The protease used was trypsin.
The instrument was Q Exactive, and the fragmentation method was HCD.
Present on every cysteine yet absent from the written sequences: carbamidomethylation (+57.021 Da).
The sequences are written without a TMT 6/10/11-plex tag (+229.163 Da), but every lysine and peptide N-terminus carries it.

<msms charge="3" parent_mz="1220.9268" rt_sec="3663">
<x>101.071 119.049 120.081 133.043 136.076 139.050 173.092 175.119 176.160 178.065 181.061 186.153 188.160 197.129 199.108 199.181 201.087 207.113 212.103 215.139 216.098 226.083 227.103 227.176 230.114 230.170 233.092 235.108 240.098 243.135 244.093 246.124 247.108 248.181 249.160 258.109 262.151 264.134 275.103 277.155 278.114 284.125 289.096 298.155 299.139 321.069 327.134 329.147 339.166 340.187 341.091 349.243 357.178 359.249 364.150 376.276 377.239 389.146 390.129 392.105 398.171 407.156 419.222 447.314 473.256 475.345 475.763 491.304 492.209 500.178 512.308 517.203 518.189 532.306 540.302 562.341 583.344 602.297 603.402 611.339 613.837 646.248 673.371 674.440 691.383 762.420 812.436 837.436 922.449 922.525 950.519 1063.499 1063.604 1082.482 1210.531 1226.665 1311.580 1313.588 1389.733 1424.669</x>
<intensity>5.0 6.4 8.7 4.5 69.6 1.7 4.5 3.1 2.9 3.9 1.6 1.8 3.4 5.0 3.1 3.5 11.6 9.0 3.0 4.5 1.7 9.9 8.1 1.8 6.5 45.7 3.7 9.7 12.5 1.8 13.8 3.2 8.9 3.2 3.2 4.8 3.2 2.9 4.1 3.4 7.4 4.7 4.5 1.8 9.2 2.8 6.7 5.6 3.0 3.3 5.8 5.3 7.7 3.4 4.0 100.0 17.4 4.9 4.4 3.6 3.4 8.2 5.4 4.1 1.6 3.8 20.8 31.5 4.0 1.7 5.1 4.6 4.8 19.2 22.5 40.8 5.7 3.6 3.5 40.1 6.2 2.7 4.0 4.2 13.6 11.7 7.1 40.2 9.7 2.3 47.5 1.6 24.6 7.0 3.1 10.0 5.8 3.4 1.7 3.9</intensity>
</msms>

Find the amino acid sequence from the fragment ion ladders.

In neutral form, the 3+ precursor at m/z 1220.9268 has a mass of 3659.759 Da.

y ions read from the C-terminal end; the starting point is water plus a proton (19.018):
y1 376.276: +357.258 = K(+229.16)
y2 491.304: +115.028 = D
y3 562.341: +71.037 = A
y4 691.383: +129.042 = E
y5 762.420: +71.037 = A
y6 922.449: +160.029 = C(+57.02)
y7 1082.482: +160.033 = C(+57.02)
y8 1210.531: +128.049 = Q
y9 1311.580: +101.049 = T
y10 1424.669: +113.089 = L/I
Delta (MH+ - last y): 2236.10 = an open gap

b ions, from the N-terminus, starting at a proton (1.007):
b1 377.239: +376.232 = F with the terminal +229.16
b2 540.302: +163.063 = Y
b3 611.339: +71.037 = A
b5 837.436: +226.097 = tentatively E + P, order unknown
b6 950.519: +113.083 = L/I
b7 1063.604: +113.085 = L/I
b8 1226.665: +163.061 = Y
b9 1389.733: +163.068 = Y

The complement of y 1424.669 lies 847.37 from b 1389.733: an open gap

What the steps support is FYA<226.097>LLYY<847.37>LTQCCAEADK; they leave the rest open. L stands for leucine or isoleucine, which have the same mass.

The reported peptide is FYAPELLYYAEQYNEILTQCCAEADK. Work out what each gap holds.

226.097 Da is PE, whose residues add up to 226.095.
847.37 Da is AEQYNEI, whose residues add up to 847.371.
Total: 3659.757 Da calculated, 3659.759 Da from the precursor.

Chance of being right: 99%
Assignments: 376.276 y1, 491.304 y2, 562.341 y3, 691.383 y4, 762.420 y5, 922.449 y6, 1082.482 y7, 1210.531 y8, 1311.580 y9, 1424.669 y10, 377.239 b1, 540.302 b2, 611.339 b3, 837.436 b5, 950.519 b6, 1063.604 b7, 1226.665 b8, 1389.733 b9, 359.249 y1-NH3, 673.371 y4-H2O, 349.243 a1, 512.308 a2, 583.344 a3, 922.525 a6, 173.092 int. AE-CO, 197.129 int. LT-H2O, 199.108 int. PE-CO, 199.181 int. LL-CO, 201.087 int. AE, 207.113 int. YA-CO, 212.103 int. TQ-H2O, 215.139 int. LT, 216.098 int. NE-CO, 226.083 int. NE-H2O, 227.103 int. PE, 227.176 int. LL, 230.114 int. TQ, 235.108 int. YA, 240.098 int. EQ-H2O, 243.135 int. EL, 244.093 int. NE, 249.160 int. LY-CO, 258.109 int. EQ, 277.155 int. LY, 278.114 int. YN, 289.096 int. QC, 299.139 int. YY-CO, 321.069 int. CC, 327.134 int. YY, 329.147 int. AEQ, 339.166 int. NEI-H2O, 340.187 int. PEL, 357.178 int. NEI, 364.150 int. YAE, 389.146 int. YNE-H2O, 392.105 int. CCA, 398.171 int. YYA, 407.156 int. YNE, 492.209 int. YAEQ, 101.071 imm. Q, 120.081 imm. F, 133.043 imm. C(cam), 136.076 imm. Y, 230.170 whole tag